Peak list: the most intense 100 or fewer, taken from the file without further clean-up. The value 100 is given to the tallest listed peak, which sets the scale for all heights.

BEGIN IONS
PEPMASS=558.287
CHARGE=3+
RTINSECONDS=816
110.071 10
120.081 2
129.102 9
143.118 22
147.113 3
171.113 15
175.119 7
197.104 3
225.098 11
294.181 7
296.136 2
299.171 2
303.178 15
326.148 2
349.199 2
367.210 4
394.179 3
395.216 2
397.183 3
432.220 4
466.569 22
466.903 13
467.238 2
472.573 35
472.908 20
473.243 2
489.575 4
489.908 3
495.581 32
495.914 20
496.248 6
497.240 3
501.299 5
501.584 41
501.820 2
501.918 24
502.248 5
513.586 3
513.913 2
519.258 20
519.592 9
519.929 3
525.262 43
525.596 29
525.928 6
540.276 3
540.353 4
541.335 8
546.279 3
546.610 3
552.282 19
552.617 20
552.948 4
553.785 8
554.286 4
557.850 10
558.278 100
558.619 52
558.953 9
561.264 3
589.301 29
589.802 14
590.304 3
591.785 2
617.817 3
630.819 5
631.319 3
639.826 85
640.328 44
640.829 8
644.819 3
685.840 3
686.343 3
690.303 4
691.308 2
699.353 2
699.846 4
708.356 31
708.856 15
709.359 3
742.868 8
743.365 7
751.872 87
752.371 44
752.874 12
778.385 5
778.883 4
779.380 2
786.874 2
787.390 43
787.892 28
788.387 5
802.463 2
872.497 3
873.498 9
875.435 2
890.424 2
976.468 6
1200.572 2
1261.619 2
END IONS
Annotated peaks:
175.12	y_1 +R
303.18	y_2 +Q
432.22	y_3 +E
561.26	y_4 +E
690.30	y_5 +E
497.24	y_7++ +FR
553.79	y_8++ +I
589.30	y_9++ +A
639.83	y_10++ +T
708.36	y_11++ +H
472.57	y_11+++
751.87	y_12++ +S
501.58	y_12+++
787.39	y_13++ +A
525.26	y_13+++
171.11	b_2 +VA
685.84	b_12++
1261.62	y_10-NH3
630.82	y_10-H2O++
699.35	y_11-H2O++
699.85	y_11-NH3++
742.87	y_12-H2O++
778.39	y_13-H2O++
143.12	a_2
552.28	precursor-H2O+++
197.10	SH-CO internal
225.10	SH internal
296.14	ASH internal
326.15	SHT internal
397.18	ASHT internal
110.07	H immonium
120.08	F immonium
472.91	y_11+++ M+1
473.24	y_11+++ M+2
501.92	y_12+++ M+1
502.25	y_12+++ M+2
525.60	y_13+++ M+1
525.93	y_13+++ M+2
552.62	precursor-H2O+++ M+1
552.95	precursor-H2O+++ M+2
554.29	y_8++ M+1
589.80	y_9++ M+1
590.30	y_9++ M+2
631.32	y_10-H2O++ M+1
640.33	y_10++ M+1
640.83	y_10++ M+2
686.34	b_12++ M+1
691.31	y_5 M+1
708.86	y_11++ M+1
709.36	y_11++ M+2
743.37	y_12-H2O++ M+1
752.37	y_12++ M+1
752.87	y_12++ M+2
778.88	y_13-H2O++ M+1
779.38	y_13-H2O++ M+2
787.89	y_13++ M+1
788.39	y_13++ M+2
Peptide call: VASHTAIFREEEQR
Certainty: high, 99%
Other candidates: none
Share of listed intensity explained: 68%
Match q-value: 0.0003
Precursor neutral mass: 1671.839 Da
Residues whose order the peaks leave open: F8-R9

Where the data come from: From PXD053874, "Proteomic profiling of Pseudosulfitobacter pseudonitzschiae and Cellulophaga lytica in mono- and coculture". The study covers Cellulophaga lytica and Pseudosulfitobacter pseudonitzschiae. Recorded for this sample: material: cells from agar colonies; medium: RMAR agar (1.2% agar). Digested with trypsin. Instrument and fragmentation method: Orbitrap Exploris 480, HCD.